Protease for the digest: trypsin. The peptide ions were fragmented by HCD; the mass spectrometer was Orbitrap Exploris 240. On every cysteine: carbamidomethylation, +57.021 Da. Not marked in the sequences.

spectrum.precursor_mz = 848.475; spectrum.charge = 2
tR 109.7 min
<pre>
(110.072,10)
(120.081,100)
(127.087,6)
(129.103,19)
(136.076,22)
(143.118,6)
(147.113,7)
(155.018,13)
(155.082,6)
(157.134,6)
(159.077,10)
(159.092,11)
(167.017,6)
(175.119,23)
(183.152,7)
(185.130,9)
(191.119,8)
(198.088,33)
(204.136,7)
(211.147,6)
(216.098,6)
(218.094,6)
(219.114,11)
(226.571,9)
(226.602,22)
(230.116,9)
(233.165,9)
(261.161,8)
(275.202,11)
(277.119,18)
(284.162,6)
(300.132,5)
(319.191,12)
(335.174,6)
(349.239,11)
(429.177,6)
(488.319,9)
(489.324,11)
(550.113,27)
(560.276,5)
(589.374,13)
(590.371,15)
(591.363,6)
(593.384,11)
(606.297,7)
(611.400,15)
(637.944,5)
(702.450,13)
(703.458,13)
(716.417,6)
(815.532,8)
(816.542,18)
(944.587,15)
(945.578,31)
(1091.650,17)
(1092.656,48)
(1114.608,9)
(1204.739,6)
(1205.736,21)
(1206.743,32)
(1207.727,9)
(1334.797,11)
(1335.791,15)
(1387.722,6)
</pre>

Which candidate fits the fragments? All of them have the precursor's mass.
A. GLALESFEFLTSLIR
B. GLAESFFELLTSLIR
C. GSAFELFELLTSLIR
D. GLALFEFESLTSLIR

Candidate C. Matching b and y ions: 4 for A, 7 for B, 9 for C and 4 for D.

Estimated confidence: 0.99
What each peak is: 120.081 = imm. F | 175.119 = y1 | 198.088 = b3-H2O | 216.098 = b3 | 488.319 = y4 | 589.374 = y5 | 702.450 = y6 | 815.532 = y7 | 944.587 = y8 | 1091.650 = y9 | 1204.739 = y10